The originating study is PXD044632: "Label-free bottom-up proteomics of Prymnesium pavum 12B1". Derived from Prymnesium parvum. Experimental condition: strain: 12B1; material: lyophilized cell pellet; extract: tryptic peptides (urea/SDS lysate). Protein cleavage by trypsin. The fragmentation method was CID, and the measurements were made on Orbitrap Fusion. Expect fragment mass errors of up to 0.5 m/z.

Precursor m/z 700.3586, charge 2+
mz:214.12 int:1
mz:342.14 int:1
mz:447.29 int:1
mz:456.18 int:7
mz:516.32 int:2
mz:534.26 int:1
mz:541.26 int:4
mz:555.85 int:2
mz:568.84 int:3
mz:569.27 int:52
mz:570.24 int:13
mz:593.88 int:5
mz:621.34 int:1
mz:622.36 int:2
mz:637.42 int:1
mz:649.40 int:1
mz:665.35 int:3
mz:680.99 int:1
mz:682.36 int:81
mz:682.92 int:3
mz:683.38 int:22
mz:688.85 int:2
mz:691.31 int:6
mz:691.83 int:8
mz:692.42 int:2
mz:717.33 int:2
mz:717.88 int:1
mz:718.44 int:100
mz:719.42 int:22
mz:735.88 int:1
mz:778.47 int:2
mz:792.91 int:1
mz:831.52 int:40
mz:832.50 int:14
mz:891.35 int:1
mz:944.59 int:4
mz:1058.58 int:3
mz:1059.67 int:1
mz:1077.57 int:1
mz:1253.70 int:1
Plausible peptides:
- [+27.9949]-GAGQNIIPSSTGAAK (90%)
Modified residues: formylation on the N-terminus | Calculated mass: 1398.7103 Da | Precursor error: -5.5 ppm | Intensity explained: 86% | Bond coverage: 7 of 14
Fragment ions:
mz:214.12 int:1 "b3"
mz:342.14 int:1 "b4"
mz:447.29 int:1 "y5"
mz:456.18 int:7 "b5"
mz:516.32 int:2 "unassigned"
mz:534.26 int:1 "y6"
mz:541.26 int:4 "a6"
mz:555.85 int:2 "unassigned"
mz:568.84 int:3 "unassigned"
mz:569.27 int:52 "b6"
mz:570.24 int:13 "b6 iso1"
mz:593.88 int:5 "y12++"
mz:621.34 int:1 "unassigned"
mz:622.36 int:2 "unassigned"
mz:637.42 int:1 "unassigned"
mz:649.40 int:1 "unassigned"
mz:665.35 int:3 "b7-NH3"
mz:680.99 int:1 "unassigned"
mz:682.36 int:81 "b7"
mz:682.92 int:3 "unassigned"
mz:683.38 int:22 "unassigned"
mz:688.85 int:2 "unassigned"
mz:691.31 int:6 "p-H2O++"
mz:691.83 int:8 "unassigned"
mz:692.42 int:2 "unassigned"
mz:717.33 int:2 "unassigned"
mz:717.88 int:1 "unassigned"
mz:718.44 int:100 "y8"
mz:719.42 int:22 "y8 iso1"
mz:735.88 int:1 "unassigned"
mz:778.47 int:2 "unassigned"
mz:792.91 int:1 "unassigned"
mz:831.52 int:40 "y9"
mz:832.50 int:14 "y9 iso1"
mz:891.35 int:1 "unassigned"
mz:944.59 int:4 "y10"
mz:1058.58 int:3 "y11"
mz:1059.67 int:1 "y11 iso1"
mz:1077.57 int:1 "unassigned"
mz:1253.70 int:1 "unassigned"